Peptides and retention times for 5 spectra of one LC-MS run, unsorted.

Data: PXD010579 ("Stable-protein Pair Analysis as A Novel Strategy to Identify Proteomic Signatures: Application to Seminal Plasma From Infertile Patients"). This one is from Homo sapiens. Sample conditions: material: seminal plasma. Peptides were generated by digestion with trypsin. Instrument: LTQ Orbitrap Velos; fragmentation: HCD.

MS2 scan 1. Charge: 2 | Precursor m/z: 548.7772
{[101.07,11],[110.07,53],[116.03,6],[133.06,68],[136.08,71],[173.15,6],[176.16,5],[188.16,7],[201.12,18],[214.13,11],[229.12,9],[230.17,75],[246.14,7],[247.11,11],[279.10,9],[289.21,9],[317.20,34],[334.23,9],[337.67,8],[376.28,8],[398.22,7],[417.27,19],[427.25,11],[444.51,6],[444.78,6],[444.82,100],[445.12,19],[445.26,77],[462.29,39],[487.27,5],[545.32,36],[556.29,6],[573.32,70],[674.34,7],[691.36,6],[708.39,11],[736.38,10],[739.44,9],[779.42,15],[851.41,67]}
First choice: (+229.16)-SQQYDLN [very high]
Peak labels: 445.26 [b2]; 230.17 [whole tag]; 136.08 [immonium Y]; 573.32 [b3]; 133.06 [y1]; 851.41 [b5]; 545.32 [a3]; 317.20 [b1]; 417.27 [a2]; 101.07 [immonium Q]; 708.39 [a4]; 427.25 [b2-H2O]; 736.38 [b4]; 279.10 [int. YD]; 229.12 [y2-NH3]; 289.21 [a1]; 246.14 [y2]; 116.03 [y1-NH3]; 556.29 [b3-NH3]
Elution time: 69.6 minutes

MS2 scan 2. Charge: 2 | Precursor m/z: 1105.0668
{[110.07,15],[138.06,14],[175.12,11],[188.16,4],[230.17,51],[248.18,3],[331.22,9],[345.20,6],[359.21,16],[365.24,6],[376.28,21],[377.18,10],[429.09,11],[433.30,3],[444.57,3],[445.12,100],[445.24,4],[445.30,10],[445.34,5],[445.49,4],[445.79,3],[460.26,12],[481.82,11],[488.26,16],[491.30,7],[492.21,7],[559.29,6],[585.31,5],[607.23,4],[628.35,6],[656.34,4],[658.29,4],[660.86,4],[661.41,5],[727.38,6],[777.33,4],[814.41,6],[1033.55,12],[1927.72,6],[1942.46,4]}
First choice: (+229.16)-EEPAASFSQPGSMGLDK(+229.16) [very high]
Peak labels: 230.17 [whole tag]; 376.28 [y1]; 359.21 [b1]; 488.26 [b2]; 1033.55 [y8]; 460.26 [a2]; 331.22 [a1]; 491.30 [y2]; 727.38 [b5]; 628.35 [a4]; 814.41 [b6]; 661.41 [y4]; 585.31 [b3]; 656.34 [b4]
Elution time: 144.1 minutes

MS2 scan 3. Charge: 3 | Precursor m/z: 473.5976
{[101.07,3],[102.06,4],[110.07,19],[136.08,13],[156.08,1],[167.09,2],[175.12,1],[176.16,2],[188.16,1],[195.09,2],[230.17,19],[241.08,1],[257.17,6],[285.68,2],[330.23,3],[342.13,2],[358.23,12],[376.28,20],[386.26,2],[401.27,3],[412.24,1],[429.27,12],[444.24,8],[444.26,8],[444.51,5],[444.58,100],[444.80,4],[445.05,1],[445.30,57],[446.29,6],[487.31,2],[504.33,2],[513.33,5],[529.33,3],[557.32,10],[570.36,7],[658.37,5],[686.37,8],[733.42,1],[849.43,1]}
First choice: (+229.16)-QAQEYGHK(+229.16) [very high]
Peak labels: 376.28 [y1]; 230.17 [whole tag]; 110.07 [immonium H]; 136.08 [immonium Y]; 429.27 [b2]; 358.23 [b1]; 557.32 [b3]; 686.37 [b4]; 570.36 [y3]; 257.17 [y2^2]; 658.37 [a4]; 513.33 [y2]; 102.06 [immonium E]; 330.23 [a1]; 529.33 [a3]; 101.07 [immonium Q]; 401.27 [a2]; 285.68 [y3^2]; 849.43 [b5]; 733.42 [y4]; 412.24 [b2-NH3]
Elution time: 26.9 minutes

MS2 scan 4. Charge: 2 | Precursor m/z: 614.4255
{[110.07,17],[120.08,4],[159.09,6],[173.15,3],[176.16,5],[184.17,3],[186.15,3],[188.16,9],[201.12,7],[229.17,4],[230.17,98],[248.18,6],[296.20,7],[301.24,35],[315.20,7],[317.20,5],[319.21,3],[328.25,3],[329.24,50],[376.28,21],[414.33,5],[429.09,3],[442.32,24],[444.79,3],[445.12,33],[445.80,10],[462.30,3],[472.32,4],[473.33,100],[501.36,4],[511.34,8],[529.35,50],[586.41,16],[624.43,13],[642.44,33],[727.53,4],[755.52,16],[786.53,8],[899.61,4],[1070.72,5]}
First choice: (+229.16)-VISLLPK(+229.16) [very high]
Peak labels: 473.33 [y2]; 230.17 [whole tag]; 329.24 [b1]; 529.35 [b3]; 301.24 [a1]; 642.44 [b4]; 442.32 [b2]; 376.28 [y1]; 755.52 [b5]; 586.41 [y3]; 624.43 [b4-H2O]; 511.34 [b3-H2O]; 786.53 [y5]; 201.12 [int. IS]; 414.33 [a2]; 501.36 [a3]; 899.61 [y6]; 727.53 [a5]
Elution time: 161.7 minutes

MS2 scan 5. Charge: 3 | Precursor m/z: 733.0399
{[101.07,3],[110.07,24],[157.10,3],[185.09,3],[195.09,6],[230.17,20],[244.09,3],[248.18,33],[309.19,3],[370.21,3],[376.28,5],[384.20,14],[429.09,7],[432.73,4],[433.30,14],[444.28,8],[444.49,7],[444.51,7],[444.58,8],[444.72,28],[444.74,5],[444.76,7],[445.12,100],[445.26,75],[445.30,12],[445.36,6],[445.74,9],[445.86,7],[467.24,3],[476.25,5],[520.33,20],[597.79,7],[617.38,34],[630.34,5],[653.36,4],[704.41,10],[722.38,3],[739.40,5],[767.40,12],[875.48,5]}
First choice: (+229.16)-HGTQNPSQDQGNSPSGK(+229.16) [very high]
Peak labels: 617.38 [y4]; 110.07 [immonium H]; 520.33 [y3]; 230.17 [whole tag]; 384.20 [b5^2]; 433.30 [y2]; 767.40 [b5]; 704.41 [y5]; 597.79 [b9^2]; 376.28 [y1]; 476.25 [b7^2]; 739.40 [a5]; 875.48 [y7]; 432.73 [b6^2]; 653.36 [b4]; 467.24 [b7-H2O^2]; 101.07 [immonium Q]; 309.19 [y4^2]
Elution time: 17.0 minutes